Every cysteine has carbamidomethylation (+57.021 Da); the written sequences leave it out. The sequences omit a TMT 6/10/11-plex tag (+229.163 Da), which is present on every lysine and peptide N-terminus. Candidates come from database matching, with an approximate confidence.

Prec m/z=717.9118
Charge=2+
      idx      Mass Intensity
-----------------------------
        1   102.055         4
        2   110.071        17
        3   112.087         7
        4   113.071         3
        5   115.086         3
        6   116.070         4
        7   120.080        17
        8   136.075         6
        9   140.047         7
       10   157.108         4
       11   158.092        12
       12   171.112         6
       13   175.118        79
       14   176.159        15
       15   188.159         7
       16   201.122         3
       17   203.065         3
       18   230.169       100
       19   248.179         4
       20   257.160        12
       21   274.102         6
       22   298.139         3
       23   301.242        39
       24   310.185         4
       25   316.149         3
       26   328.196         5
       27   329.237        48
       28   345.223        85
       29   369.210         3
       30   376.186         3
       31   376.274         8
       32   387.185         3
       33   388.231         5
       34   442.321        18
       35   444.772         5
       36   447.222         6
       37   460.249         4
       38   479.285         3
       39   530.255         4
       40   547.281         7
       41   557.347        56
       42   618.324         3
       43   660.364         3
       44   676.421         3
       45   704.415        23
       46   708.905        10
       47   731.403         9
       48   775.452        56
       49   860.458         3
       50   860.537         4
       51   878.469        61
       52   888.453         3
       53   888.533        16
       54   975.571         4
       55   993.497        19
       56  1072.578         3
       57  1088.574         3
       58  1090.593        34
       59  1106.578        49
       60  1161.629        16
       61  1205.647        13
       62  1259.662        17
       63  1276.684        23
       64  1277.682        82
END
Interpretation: VLDFAISDAVR
Confidence in the match: firm
Modifications: only the fixed ones | Molecular formula: C62[13C]4H108N15[15N]O19 | Calculated monoisotopic mass: 1433.8081 Da | Cleavages seen: 10 of 10 | Neutral mass: 1433.809 Da | Residues whose order the peaks leave open: none
Interpreted peaks: y1+ (175.118); y3+ (345.223); y4+ (460.249); y5+ (547.281); y6+ (660.364); y7+ (731.403); y8+ (878.469); y9+ (993.497); y10+ (1106.578); b1+ (329.237); b2+ (442.321); b3+ (557.347); b4+ (704.415); b5+ (775.452); b6+ (888.533); b7+ (975.571); b8+ (1090.593); b9+ (1161.629); y1-H2O+ (157.108); y1-NH3+ (158.092); y2-NH3+ (257.160); y3-NH3+ (328.196); y5-NH3+ (530.255); y8-H2O+ (860.458); y10-H2O+ (1088.574); b8-H2O+ (1072.578); a1+ (301.242); a4+ (676.421); a6+ (860.537); precursor-H2O++ (708.905); internal AV (171.112); internal IS (201.122); internal SD (203.065); internal SDA (274.102); internal ISD-H2O (298.139); internal ISD (316.149); internal LDF (376.186); internal AISD (387.185); internal LDFA (447.222); imm R-NH3 (112.087); imm F (120.080); intact tag (230.169)

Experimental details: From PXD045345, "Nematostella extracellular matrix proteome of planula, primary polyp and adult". The sample was prepared from Nematostella vectensis. Sample details: material: decellularized mesoglea (extracellular matrix). The sample was digested using trypsin. Recorded on Q Exactive.